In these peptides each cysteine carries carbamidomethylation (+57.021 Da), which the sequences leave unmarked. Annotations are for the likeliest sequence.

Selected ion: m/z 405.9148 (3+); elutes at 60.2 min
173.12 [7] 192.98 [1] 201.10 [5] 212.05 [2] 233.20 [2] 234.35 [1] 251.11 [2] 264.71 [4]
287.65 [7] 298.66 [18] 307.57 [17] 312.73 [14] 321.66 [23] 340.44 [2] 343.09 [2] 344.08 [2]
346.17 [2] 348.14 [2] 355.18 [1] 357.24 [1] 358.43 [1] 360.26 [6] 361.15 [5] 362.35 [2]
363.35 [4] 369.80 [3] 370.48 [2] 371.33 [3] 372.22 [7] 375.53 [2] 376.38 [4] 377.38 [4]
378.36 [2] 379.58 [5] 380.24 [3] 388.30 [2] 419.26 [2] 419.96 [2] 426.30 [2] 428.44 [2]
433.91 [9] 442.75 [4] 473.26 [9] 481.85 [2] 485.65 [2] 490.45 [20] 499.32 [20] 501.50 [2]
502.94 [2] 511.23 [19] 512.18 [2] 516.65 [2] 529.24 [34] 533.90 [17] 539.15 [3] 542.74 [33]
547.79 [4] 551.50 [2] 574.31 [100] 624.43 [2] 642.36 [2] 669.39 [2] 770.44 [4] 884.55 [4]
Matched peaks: 360.26 is y3+ +NVK, 473.26 is y4+ +L, 574.31 is y5+ +T, 287.65 is y5++, 201.10 is b2+ +IS, 529.24 is b5+ +LNT, 642.36 is b6+ +L, 321.66 is b6++, 372.22 is b7++ +T, 770.44 is y7-H2O+, 442.75 is y8-H2O++, 499.32 is y9-H2O++, 542.74 is y10-H2O++, 511.23 is b5-H2O+, 312.73 is b6-H2O++, 173.12 is a2+, 512.18 is b5-H2O+ isotope
Peptide call: ISLNTLTLNVK (confidence 99%)
Modified residues: none; Chemical formula: C54H98N14O17; Monoisotopic mass: 1214.7234 Da; Share of listed intensity explained: 62%; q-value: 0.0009

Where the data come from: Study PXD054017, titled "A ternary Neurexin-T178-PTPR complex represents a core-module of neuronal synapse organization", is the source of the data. The study covers Mus musculus and Rattus norvegicus. Proteolysis was carried out with trypsin. Note that fragmentation was by CID. Fragment tolerance: 0.5 m/z.